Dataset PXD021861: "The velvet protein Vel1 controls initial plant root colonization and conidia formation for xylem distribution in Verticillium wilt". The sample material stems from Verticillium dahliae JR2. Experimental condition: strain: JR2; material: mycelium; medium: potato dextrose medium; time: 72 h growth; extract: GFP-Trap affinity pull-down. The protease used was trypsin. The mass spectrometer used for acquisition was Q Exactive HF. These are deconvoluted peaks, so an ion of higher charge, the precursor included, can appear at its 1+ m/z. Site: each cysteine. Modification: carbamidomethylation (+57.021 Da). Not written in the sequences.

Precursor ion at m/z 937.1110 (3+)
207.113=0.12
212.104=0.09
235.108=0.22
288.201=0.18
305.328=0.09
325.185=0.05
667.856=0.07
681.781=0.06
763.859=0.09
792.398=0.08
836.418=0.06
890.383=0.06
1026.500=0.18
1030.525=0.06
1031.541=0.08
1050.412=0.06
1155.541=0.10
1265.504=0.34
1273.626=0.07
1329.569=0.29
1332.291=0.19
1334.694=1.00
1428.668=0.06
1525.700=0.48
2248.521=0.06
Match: GSGAHGFFECTNPIPNLTQADLFSTK
ID confidence: toss-up, 60%
Neutral mass: 2808.311 Da
Peak labels:
internal FS-CO	207.11
internal NP	212.10
internal FS	235.11
internal NPI	325.19
y12^2	667.86
b13^2	681.78
b9	890.38
b10	1050.41
b22-H2O^2	1155.54
b12	1265.50
y12	1334.69